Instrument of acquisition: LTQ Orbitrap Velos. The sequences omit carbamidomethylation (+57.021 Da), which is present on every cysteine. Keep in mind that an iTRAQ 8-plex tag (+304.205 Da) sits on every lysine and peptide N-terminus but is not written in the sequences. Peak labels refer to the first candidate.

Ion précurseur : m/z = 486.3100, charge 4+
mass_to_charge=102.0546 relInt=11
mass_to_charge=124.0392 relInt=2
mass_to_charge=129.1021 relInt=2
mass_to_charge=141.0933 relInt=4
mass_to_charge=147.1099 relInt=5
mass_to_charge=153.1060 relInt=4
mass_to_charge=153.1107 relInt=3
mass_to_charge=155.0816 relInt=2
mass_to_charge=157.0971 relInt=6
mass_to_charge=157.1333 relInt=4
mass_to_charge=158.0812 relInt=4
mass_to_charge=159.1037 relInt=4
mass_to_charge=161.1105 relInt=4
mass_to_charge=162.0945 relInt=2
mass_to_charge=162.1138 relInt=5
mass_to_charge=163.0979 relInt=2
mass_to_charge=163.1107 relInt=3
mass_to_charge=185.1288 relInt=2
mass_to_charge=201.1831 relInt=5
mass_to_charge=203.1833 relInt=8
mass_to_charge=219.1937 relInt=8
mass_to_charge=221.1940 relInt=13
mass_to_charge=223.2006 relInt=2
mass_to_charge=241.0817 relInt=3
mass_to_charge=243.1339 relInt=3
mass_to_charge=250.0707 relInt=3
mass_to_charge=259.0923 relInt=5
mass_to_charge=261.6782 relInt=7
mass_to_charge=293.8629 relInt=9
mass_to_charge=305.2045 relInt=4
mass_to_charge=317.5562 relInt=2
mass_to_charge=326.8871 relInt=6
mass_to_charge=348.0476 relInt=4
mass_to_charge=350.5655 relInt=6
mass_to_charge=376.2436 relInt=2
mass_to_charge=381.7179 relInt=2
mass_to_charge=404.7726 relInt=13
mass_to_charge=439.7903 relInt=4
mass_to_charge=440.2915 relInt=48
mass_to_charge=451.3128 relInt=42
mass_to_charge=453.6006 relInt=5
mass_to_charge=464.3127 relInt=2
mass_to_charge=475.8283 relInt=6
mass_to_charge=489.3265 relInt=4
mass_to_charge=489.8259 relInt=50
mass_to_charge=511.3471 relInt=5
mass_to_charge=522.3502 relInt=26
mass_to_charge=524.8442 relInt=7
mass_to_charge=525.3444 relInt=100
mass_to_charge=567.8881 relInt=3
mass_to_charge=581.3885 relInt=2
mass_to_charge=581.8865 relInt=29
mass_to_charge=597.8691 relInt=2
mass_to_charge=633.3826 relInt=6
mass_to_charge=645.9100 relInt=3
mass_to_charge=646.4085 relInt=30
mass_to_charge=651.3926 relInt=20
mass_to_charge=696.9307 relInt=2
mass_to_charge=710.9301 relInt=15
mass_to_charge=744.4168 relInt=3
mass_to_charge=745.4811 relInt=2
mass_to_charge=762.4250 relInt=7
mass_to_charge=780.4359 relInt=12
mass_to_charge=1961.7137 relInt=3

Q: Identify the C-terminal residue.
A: Lysine, K.

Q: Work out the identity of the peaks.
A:
451.3128  y1
522.3502  y2
261.6782  y2++
651.3926  y3
780.4359  y4
376.2436  b1
404.7726  b2++
440.2915  b3++
489.8259  b4++
525.3444  b5++
581.8865  b6++
646.4085  b7++
710.9301  b8++
633.3826  y3-H2O
762.4250  y4-H2O
381.7179  y4-H2O++
157.1333  int AI-CO
185.1288  int AI
241.0817  int EE-H2O
243.1339  int IE
259.0923  int EE
102.0546  imm(E)
305.2045  tag ion

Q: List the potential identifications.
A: AKAVAIEEAK
Reliability: near certain

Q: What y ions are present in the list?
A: y1, y2, y3 and y4.